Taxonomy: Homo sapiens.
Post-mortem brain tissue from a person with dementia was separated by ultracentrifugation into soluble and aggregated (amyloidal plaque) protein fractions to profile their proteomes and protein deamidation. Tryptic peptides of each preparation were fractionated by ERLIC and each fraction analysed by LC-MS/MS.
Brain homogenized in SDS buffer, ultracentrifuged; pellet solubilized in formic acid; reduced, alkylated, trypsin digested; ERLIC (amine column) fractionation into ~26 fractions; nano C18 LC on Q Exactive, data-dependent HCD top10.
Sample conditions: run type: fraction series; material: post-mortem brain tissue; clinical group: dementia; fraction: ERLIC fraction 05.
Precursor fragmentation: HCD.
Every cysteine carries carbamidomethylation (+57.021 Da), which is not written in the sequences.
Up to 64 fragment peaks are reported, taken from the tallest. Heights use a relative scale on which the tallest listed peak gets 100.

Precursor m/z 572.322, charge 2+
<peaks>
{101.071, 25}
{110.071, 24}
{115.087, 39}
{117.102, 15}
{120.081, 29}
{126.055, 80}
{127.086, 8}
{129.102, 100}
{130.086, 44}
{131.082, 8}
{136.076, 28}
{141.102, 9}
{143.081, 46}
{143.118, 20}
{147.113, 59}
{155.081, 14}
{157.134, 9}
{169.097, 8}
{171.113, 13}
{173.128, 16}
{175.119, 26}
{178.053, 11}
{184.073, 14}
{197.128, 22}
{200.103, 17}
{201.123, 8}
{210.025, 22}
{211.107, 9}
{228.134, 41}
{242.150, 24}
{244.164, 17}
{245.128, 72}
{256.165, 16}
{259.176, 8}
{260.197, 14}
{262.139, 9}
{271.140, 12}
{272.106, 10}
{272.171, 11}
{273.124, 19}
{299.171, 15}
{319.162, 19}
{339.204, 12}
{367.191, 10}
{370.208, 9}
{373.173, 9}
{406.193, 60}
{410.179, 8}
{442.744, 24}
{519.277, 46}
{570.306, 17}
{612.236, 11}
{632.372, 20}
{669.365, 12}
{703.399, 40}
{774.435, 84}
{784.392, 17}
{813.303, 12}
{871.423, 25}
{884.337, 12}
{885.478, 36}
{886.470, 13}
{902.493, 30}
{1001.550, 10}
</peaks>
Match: AAVQAAILSGDK
Confidence: almost certain
Alternative assignments: none in contention
Formula: C49H86N14O17
Monoisotopic mass: 1142.6295 Da
Matched intensity: 46%
Bonds covered: 9 of 11
Peak assignments:
147.113 → y1
262.139 → y2
319.162 → y3
406.193 → y4
519.277 → y5
703.399 → y7
774.435 → y8
902.493 → y9
143.081 → b2
242.150 → b3
370.208 → b4
129.102 → y1-H2O
130.086 → y1-NH3
442.744 → y9-H2O++
115.087 → a2
256.165 → int(AAI)
271.140 → int(QAA)
299.171 → int(AVQ)
373.173 → int(LSGD)
101.071 → immonium Q